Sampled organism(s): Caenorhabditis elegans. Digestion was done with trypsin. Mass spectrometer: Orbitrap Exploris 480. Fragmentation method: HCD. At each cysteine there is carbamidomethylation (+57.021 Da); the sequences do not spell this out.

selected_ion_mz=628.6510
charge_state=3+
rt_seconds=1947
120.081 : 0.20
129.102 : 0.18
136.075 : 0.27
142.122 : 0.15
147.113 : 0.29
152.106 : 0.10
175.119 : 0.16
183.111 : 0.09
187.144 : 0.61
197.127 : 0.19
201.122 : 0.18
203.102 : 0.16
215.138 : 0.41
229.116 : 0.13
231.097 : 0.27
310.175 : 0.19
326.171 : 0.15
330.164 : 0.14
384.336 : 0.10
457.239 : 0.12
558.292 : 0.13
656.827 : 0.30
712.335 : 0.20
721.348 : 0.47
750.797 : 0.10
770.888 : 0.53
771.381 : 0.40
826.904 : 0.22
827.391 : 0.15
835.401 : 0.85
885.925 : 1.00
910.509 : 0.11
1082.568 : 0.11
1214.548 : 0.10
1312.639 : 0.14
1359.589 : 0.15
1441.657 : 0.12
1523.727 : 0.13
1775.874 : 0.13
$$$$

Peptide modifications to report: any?
No.

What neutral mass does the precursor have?
Neutral mass: 1882.931 Da; formula: (m/z − 1.00728) × 3.

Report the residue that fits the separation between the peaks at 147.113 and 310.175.
Taking the difference yields 163.062, in agreement with tyrosine (Y), residue mass 163.063.

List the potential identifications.
ITEVETEGDRPVTFYK
Probability correct: 0.99
Next best: none found

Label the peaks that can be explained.
147.11	y1
310.18	y2
457.24	y3
558.29	y4
910.51	y7
1082.57	y9
1312.64	y11
656.83	y11++
721.35	y12++
770.89	y13++
835.40	y14++
885.93	y15++
215.14	b2
129.10	y1-H2O
712.34	y12-H2O++
1523.73	y13-NH3
197.13	b2-H2O
326.17	b3-H2O
187.14	a2
183.11	int(VT-H2O)
201.12	int(VT)
203.10	int(TE-CO)
229.12	int(EV)
231.10	int(TE)
330.16	int(TEV)
120.08	immonium F
136.08	immonium Y

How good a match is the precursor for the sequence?
The computed m/z is 628.6510; the error is therefore 0.0 ppm.

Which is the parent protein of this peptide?
Spliceosome-associated protein CWC27 homolog (cyn-16, Q9XXI7), residues 146 to 161; it is shared, with other genes numbering 1.

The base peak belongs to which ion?
m/z 885.925 is due to y15++, that is, the last 15 residues (TEVETEGDRPVTFYK), charge 2+.